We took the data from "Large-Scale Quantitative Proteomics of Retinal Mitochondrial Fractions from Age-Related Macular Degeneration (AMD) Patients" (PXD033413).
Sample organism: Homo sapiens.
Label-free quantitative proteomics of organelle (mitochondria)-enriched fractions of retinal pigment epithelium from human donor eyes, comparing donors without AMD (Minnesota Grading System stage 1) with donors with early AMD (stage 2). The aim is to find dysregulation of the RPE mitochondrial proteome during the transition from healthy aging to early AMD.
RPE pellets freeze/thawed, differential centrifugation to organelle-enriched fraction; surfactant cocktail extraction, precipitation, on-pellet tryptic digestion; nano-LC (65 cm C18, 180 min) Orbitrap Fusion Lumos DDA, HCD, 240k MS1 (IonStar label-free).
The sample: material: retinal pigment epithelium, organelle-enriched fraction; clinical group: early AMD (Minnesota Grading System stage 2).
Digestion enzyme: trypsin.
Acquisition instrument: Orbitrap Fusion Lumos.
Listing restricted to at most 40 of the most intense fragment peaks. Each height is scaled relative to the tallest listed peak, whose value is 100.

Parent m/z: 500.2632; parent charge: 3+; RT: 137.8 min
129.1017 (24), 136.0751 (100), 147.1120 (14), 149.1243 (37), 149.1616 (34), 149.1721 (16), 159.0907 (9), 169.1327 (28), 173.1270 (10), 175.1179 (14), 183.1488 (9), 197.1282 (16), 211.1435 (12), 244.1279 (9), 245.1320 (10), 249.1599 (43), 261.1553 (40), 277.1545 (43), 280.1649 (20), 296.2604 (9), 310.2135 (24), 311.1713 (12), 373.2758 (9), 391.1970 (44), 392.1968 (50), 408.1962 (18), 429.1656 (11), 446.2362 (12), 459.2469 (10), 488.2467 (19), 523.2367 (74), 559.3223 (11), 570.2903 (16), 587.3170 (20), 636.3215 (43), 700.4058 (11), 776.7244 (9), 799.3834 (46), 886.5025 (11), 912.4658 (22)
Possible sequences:
#1 IYNPVIYIMMNK 0.99
Elemental formula: C70H111N15O17S2
Monoisotopic mass: 1497.7724 Da
Precursor error: -3.1 ppm
Matched intensity: 76%
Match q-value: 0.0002
Species: Homo sapiens
Precursor neutral mass: 1497.768 Da
Fragment assignments:
129.1017 24 y1-H2O+
136.0751 100 Y immonium
147.1120 14 y1+
149.1243 37 n/a
149.1616 34 n/a
149.1721 16 n/a
159.0907 9 n/a
169.1327 28 internal PV-CO
173.1270 10 n/a
175.1179 14 n/a
183.1488 9 n/a
197.1282 16 internal PV
211.1435 12 n/a
244.1279 9 y2-NH3+
245.1320 10 internal IM
249.1599 43 a2+
261.1553 40 y2+
277.1545 43 b2+
280.1649 20 n/a
296.2604 9 n/a
310.2135 24 internal PVI
311.1713 12 internal NPV
373.2758 9 n/a
391.1970 44 b3+
392.1968 50 y3+
408.1962 18 internal YIM
429.1656 11 n/a
446.2362 12 n/a
459.2469 10 n/a
488.2467 19 b4+
523.2367 74 y4+
559.3223 11 a5+
570.2903 16 b5-NH3+
587.3170 20 b5+
636.3215 43 y5+
700.4058 11 b6+
776.7244 9 n/a
799.3834 46 y6+
886.5025 11 n/a
912.4658 22 y7+